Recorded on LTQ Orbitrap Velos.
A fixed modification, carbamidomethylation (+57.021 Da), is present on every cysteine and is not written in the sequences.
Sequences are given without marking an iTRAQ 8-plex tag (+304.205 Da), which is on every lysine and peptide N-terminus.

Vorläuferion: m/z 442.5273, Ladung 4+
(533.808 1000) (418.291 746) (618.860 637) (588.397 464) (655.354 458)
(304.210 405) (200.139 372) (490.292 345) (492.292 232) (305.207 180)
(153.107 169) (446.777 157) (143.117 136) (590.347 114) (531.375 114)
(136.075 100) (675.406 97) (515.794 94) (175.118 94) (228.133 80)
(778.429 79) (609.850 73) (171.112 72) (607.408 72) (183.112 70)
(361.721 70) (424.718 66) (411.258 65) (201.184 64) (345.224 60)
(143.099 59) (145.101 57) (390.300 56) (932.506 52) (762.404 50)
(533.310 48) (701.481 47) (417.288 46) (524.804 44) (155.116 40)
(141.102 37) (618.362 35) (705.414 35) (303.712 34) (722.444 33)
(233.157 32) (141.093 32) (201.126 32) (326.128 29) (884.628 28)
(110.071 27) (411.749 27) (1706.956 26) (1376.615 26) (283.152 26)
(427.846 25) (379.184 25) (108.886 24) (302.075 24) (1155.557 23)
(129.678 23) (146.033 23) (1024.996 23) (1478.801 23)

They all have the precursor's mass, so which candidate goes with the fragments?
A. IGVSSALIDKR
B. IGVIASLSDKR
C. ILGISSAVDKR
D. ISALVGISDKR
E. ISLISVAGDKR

C, ILGISSAVDKR.

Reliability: very high, 99%
Assigned peaks: {"internal-LG-CO": 143.12, "internal-LG": 171.11, "y1+": 175.12, "internal-IS-H2O": 183.11, "internal-IS": 201.13, "y2++": 304.21, "intact tag": 305.21, "y3++": 361.72, "a1+": 390.30, "y4++": 411.26, "b1+": 418.29, "y5++": 446.78, "y6++": 490.29, "y7-H2O++": 524.80, "b2+": 531.38, "y7++": 533.81, "b3+": 588.40, "y8++": 590.35, "y2+": 607.41, "y9-H2O++": 609.85, "y9++": 618.86, "y10++": 675.41, "b4+": 701.48, "y3-NH3+": 705.41, "y3+": 722.44}